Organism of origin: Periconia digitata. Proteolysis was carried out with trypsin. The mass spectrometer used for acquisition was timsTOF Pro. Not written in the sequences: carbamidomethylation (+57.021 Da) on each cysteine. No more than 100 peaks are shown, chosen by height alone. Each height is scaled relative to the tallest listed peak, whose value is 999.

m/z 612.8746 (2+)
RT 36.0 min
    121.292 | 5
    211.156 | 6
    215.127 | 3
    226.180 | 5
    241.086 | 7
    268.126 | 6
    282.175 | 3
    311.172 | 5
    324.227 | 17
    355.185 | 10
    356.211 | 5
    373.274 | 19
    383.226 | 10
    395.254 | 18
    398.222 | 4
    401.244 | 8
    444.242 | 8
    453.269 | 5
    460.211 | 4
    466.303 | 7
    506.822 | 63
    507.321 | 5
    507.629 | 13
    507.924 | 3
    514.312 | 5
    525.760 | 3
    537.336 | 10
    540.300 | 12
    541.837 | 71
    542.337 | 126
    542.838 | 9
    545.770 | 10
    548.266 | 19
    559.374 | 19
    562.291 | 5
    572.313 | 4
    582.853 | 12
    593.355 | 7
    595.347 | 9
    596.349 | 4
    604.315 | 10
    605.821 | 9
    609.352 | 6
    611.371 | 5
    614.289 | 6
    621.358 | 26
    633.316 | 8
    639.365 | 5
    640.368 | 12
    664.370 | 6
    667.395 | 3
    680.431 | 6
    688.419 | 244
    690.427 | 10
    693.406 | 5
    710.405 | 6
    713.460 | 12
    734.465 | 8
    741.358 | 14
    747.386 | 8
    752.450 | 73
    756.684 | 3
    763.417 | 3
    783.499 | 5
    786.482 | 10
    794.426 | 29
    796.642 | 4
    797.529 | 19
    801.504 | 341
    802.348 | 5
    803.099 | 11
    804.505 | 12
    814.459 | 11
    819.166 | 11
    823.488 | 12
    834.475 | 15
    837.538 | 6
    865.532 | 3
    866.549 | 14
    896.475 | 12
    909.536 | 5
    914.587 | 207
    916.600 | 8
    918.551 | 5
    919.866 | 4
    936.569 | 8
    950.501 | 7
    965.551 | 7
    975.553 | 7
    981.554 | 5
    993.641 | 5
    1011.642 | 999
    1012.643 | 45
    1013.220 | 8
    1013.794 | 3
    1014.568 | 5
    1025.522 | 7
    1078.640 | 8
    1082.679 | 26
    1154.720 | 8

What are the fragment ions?
311.172 b4, 324.227 int(PLL), 373.274 y3, 453.269 int(PLLE), 537.336 b6, 540.300 int(PLLES), 541.837 y10²⁺, 559.374 y5, 639.365 int(PLLESV), 688.419 y6, 783.499 y7-H2O, 801.504 y7, 834.475 b9-H2O, 914.587 y8, 965.551 b10, 993.641 y9-H2O, 1011.642 y9, 1012.643 y9+i, 1078.640 b11, 1082.679 y10

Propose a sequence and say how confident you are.
AAAPLLESVLIK (99%)

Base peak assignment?
Peak m/z 1011.642 -> y9: the last 9 residues (PLLESVLIK), charge 1+.

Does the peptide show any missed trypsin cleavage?
No missed sites.

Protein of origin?
Transcriptional coactivator p15 (PC4) C-terminal domain-containing protein (PDIGIT_LOCUS8447, A0A9W4UI11), residues 119 to 130.

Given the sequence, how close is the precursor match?
From the calculated m/z, 612.8817, an error of -11.6 ppm follows.